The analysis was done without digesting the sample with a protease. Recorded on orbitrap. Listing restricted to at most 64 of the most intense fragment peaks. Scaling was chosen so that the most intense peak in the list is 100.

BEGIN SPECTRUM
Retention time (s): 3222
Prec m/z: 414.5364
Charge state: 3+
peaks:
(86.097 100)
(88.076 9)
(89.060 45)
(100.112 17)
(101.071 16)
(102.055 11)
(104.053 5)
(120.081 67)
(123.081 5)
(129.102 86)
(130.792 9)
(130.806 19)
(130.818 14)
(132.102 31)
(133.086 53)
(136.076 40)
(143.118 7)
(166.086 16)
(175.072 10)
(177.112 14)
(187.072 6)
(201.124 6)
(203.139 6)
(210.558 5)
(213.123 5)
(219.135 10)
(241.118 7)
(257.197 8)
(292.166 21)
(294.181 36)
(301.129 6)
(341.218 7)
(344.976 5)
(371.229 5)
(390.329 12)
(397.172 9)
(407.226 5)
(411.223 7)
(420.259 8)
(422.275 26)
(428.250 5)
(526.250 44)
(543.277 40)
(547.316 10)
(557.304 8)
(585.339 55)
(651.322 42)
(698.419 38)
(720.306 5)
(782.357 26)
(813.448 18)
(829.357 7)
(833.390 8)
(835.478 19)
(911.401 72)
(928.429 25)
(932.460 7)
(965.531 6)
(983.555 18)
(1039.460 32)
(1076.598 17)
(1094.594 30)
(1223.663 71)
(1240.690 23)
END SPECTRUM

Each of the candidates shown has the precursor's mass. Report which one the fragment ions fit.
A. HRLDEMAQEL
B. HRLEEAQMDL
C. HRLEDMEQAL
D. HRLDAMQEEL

Final answer: C, HRLEDMEQAL. In terms of matched b and y ions, the counts are 3 for A, 1 for B, 6 for C and 1 for D.

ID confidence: almost certain, 99%
Identified fragments: 86.097 -> Imm-L/I, 101.071 -> Imm-Q, 102.055 -> Imm-E, 104.053 -> Imm-M, 132.102 -> y1, 203.139 -> y2, 651.322 -> b5, 782.357 -> b6, 911.401 -> b7, 1039.460 -> b8
Likely interfering peptide: KEGLDIYKKF (3+), giving 166.086 -> y1, 294.181 -> y2, 422.275 -> y3, 428.250 -> b4, 543.277 -> b5, 585.339 -> y4, 698.419 -> y5, 813.448 -> y6, 983.555 -> y8